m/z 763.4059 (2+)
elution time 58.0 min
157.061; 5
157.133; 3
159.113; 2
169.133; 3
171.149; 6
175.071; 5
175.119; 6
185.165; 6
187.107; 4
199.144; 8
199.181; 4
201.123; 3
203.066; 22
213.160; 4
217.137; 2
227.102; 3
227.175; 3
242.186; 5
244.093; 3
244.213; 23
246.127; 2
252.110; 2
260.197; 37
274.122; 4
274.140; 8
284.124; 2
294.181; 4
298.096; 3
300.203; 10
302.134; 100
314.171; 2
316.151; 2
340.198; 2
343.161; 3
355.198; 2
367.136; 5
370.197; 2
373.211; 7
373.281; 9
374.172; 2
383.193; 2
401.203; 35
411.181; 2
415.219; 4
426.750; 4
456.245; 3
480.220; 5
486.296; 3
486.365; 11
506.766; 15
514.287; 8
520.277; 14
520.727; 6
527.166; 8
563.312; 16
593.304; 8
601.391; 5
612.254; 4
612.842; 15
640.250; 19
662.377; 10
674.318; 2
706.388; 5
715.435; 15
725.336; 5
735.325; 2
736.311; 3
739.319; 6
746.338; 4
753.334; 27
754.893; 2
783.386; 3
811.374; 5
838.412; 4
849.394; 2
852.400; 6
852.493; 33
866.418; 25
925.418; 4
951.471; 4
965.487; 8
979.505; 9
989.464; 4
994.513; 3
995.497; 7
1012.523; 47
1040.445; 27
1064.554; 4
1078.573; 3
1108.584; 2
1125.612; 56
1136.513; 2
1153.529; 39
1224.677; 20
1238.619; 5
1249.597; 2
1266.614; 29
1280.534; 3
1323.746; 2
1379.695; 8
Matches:
  SDVVLC[+57.0215]HNDLLLK: 0.99
Formula: C66H112N18O21S; Calculated mass: 1524.7970 Da; Precursor mass error: +0.2 ppm; Explained intensity: 73%; Neutral mass: 1524.797 Da
Fragment assignments: 260.197 = y2 +LK, 373.281 = y3 +L, 486.365 = y4 +L, 601.391 = y5 +D, 715.435 = y6 +N, 852.493 = y7 +H, 426.750 = y7^2, 1012.523 = y8 +C[+57.0215], 506.766 = y8^2, 1125.612 = y9 +L, 563.312 = y9^2, 1224.677 = y10 +V, 612.842 = y10^2, 1323.746 = y11 +V, 662.377 = y11^2, 203.066 = b2 +SD, 302.134 = b3 +V, 401.203 = b4 +V, 514.287 = b5 +L, 674.318 = b6 +C[+57.0215], 811.374 = b7 +H, 925.418 = b8 +N, 1040.445 = b9 +D, 520.727 = b9^2, 1153.529 = b10 +L, 1266.614 = b11 +L, 1379.695 = b12 +L, 242.186 = y2-18, 994.513 = y8-18, 995.497 = y8-17, 1108.584 = y9-17, 284.124 = b3-18, 383.193 = b4-18, 1136.513 = b10-17, 1249.597 = b11-17, 175.071 = a2, 274.140 = a3, 373.211 = a4, 783.386 = a7, 1238.619 = a11, 754.893 = precursor-17^2, 171.149 = internal VV-28, 185.165 = internal VL-28, 199.144 = internal VV, 199.181 = internal LL-28, 213.160 = internal VL, 227.175 = internal LL, 246.127 = internal LC[+57.0215]-28, 252.110 = internal HN, 274.122 = internal LC[+57.0215], 298.096 = internal C[+57.0215]H, 314.171 = internal DVV, 343.161 = internal NDL, 367.136 = internal HND, 411.181 = internal LC[+57.0215]H, 456.245 = internal NDLL, 480.220 = internal HNDL, 527.166 = internal C[+57.0215]HND

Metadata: The sample material stems from Entamoeba histolytica HM-1:IMSS. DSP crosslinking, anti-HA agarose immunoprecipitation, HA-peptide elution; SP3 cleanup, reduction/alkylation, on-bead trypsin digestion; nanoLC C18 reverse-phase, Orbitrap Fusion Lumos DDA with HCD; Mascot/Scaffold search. Sample conditions: strain: HM-1:IMSS; material: trophozoites; genotype: empty vector (pEhEx-HA mock); treatment: DSP crosslinking; medium: BIS medium; extract: anti-HA co-immunoprecipitation eluate. The protease here was trypsin. Spectra were acquired on Orbitrap Fusion Lumos.